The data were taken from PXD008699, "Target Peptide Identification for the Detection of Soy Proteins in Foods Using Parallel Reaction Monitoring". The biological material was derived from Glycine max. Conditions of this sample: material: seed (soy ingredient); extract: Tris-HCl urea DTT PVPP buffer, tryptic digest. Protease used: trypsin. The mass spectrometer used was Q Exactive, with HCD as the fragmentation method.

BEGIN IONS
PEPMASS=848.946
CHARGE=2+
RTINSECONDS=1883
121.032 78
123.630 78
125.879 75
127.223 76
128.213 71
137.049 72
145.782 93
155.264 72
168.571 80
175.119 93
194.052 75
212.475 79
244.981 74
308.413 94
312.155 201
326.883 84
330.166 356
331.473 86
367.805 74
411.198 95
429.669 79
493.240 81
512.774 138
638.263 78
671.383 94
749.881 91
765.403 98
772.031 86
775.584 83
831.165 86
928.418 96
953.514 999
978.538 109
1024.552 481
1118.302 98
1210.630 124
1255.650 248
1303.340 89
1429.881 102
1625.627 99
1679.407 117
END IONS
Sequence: ESLITEAPNAPVTAQR [90%]
Chemical formula: C72H121N21O26 | Intensity explained: 43% | Backbone bonds with an ion: 5 of 15 | Precursor neutral mass: 1695.877 Da
Assignments:
- y(1), 175.119
- y(6), 671.383
- y(9), 953.514
- y(10), 1024.552
- y(10)²⁺, 512.774
- b(3), 330.166
- b(3)-H2O, 312.155